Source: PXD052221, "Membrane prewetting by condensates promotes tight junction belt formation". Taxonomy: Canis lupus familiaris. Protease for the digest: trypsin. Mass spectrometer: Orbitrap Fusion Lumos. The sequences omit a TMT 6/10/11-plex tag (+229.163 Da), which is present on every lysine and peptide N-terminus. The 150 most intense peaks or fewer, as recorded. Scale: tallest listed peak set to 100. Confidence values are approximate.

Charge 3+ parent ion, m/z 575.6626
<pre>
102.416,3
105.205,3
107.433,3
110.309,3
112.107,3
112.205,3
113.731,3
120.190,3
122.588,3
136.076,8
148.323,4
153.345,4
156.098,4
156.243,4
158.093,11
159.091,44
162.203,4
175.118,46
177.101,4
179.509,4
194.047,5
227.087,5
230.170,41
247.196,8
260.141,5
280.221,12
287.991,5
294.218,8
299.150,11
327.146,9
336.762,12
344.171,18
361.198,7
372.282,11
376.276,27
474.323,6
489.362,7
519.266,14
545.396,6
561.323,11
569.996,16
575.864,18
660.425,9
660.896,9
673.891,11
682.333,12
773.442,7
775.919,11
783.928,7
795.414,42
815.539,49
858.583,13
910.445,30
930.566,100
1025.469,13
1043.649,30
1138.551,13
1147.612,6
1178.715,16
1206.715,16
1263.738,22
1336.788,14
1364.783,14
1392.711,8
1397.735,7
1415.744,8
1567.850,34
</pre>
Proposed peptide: KLDDLYGTWR
Reliability: very strong, 99%
Chemical formula: C74[13C]8H127N17[15N]2O21
Theoretical neutral mass: 1723.9663 Da
Share of listed intensity explained: 63%
Residues the ladder does not order: none
Interpreted peaks:
136.08	imm Y
158.09	y1-NH3
159.09	imm W
175.12	y1
230.17	cleaved tag
260.14	y4^2+
294.22	b1^2+
344.17	y2-NH3
361.20	y2
519.27	y4
673.89	b8-H2O^2+
682.33	y5
795.41	y6
815.54	b3
910.45	y7
930.57	b4
1025.47	y8
1043.65	b5
1138.55	y9
1178.72	a6
1206.72	b6
1263.74	b7
1336.79	a8
1364.78	b8